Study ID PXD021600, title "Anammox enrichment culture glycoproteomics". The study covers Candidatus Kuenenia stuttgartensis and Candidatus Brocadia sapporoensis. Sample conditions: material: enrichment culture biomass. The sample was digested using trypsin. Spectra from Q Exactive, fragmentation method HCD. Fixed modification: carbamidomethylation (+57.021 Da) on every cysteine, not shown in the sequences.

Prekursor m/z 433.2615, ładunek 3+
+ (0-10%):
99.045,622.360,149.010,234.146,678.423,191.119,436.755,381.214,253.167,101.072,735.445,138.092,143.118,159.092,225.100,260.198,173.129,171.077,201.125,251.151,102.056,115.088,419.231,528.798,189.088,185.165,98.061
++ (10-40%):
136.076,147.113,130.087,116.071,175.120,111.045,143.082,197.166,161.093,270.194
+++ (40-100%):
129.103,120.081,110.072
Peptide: KLPSHLLQFSK (0.99)
PTMs: none | Chemical formula: C61H100N16O15 | Precursor mass error: +5.6 ppm | Matched intensity: 54% | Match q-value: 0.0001 | Protein match: Pre-heme d1 synthase (moaA, Q1Q045) | Position in protein: 26-36 | Order taken from the database: K1-L2, P3-S4, L7-Q8
Annotation: 129.103 is y1-H2O, 120.081 is immonium F, 110.072 is immonium H, 147.113 is y1, 130.087 is y1-NH3, 622.360 is y5, 234.146 is y2, 436.755 is y7++, 381.214 is y3, 101.072 is immonium Q, 735.445 is y6, 528.798 is y9++